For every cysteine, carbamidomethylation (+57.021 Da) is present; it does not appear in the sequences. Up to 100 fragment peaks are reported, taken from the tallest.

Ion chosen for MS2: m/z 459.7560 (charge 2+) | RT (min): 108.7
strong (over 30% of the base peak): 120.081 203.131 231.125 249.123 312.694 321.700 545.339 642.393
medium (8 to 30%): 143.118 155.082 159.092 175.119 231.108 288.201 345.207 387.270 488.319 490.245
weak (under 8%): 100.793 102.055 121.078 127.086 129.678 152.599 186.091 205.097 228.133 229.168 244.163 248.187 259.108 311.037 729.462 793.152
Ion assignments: y1 +R = 175.119, y2 +L = 288.201, y3 +V = 387.270, y4 +T = 488.319, y5 +G = 545.339, y6 +P = 642.393, y6 2+ = 321.700, y6-H2O 2+ = 312.694, b2-H2O = 259.108, a1 = 102.055, a2 = 249.123, int(PG-CO) = 127.086, int(PG) = 155.082, immonium F = 120.081
Candidate peptides: {"EFPGTVLR": "99%"}
Modifications: none
Molecular formula: C42H67N11O12
Backbone bonds with an ion: 6 of 7
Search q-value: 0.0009
Order not shown by the fragments: E1-F2

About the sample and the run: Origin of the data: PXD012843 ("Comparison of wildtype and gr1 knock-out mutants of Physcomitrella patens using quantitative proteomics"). The origin of the sample is Physcomitrium patens. The sample: material: protonema; treatment: high light; time: 1 h; mixed genotypes: wild type background (plastid roGFP2 sensor line) and gr1 knockout. The digest was prepared with trypsin. Data were collected with HCD fragmentation on Q Exactive.